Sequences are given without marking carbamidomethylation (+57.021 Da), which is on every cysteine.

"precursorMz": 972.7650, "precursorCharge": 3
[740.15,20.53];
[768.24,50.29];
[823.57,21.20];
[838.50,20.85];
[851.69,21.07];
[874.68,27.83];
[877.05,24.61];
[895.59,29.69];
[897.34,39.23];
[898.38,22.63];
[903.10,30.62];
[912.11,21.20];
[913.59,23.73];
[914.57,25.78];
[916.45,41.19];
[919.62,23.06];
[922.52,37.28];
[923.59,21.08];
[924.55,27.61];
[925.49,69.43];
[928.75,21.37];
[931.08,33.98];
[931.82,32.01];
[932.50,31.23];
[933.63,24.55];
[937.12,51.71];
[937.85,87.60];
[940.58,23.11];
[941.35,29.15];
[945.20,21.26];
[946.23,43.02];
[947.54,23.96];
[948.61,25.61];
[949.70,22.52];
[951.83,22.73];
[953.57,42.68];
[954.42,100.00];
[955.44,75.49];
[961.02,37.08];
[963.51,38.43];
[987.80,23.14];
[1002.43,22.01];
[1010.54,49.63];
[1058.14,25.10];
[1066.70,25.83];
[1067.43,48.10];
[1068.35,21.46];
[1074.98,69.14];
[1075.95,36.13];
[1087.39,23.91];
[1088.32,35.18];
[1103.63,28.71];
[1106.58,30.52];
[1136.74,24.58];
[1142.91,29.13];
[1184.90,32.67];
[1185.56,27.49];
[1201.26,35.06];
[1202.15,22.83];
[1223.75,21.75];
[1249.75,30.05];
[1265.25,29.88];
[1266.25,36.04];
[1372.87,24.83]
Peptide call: RTESSAPIFNMEDIEEGIEGYEDER
Est. probability: 0.90
Calculated mass: 2915.2767 Da | Mass error: -1.2 ppm | Explained intensity: 29% | Bonds covered: 8 of 24 | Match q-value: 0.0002 | Observed mass: 2915.273 Da | Residues whose order the peaks leave open: R1-A6, P7-D13, I14-E16, G20-Y21, D23-R25
Labelled peaks:
[740.15,20.53] <b13(2+)>;
[768.24,50.29] <y6>;
[823.57,21.20] <none>;
[838.50,20.85] <none>;
[851.69,21.07] <none>;
[874.68,27.83] <none>;
[877.05,24.61] <none>;
[895.59,29.69] <none>;
[897.34,39.23] <y7>;
[898.38,22.63] <y7 iso1>;
[903.10,30.62] <none>;
[912.11,21.20] <none>;
[913.59,23.73] <none>;
[914.57,25.78] <none>;
[916.45,41.19] <none>;
[919.62,23.06] <none>;
[922.52,37.28] <none>;
[923.59,21.08] <none>;
[924.55,27.61] <none>;
[925.49,69.43] <b16(2+)>;
[928.75,21.37] <none>;
[931.08,33.98] <none>;
[931.82,32.01] <none>;
[932.50,31.23] <none>;
[933.63,24.55] <none>;
[937.12,51.71] <none>;
[937.85,87.60] <none>;
[940.58,23.11] <none>;
[941.35,29.15] <none>;
[945.20,21.26] <none>;
[946.23,43.02] <none>;
[947.54,23.96] <none>;
[948.61,25.61] <none>;
[949.70,22.52] <none>;
[951.83,22.73] <none>;
[953.57,42.68] <none>;
[954.42,100.00] <b17(2+)>;
[955.44,75.49] <none>;
[961.02,37.08] <none>;
[963.51,38.43] <none>;
[987.80,23.14] <none>;
[1002.43,22.01] <none>;
[1010.54,49.63] <y8 or b18(2+)>;
[1058.14,25.10] <none>;
[1066.70,25.83] <none>;
[1067.43,48.10] <y9>;
[1068.35,21.46] <y9 iso1>;
[1074.98,69.14] <b19(2+)>;
[1075.95,36.13] <none>;
[1087.39,23.91] <none>;
[1088.32,35.18] <none>;
[1103.63,28.71] <b10 or b20(2+)>;
[1106.58,30.52] <none>;
[1136.74,24.58] <none>;
[1142.91,29.13] <y19(2+)>;
[1184.90,32.67] <b21(2+)>;
[1185.56,27.49] <none>;
[1201.26,35.06] <none>;
[1202.15,22.83] <none>;
[1223.75,21.75] <none>;
[1249.75,30.05] <b22(2+)>;
[1265.25,29.88] <none>;
[1266.25,36.04] <none>;
[1372.87,24.83] <none>

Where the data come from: The proteins had been digested by trypsin. MS2 fragmentation method: CID. Low-resolution MS/MS; allow 0.5 m/z on fragment masses.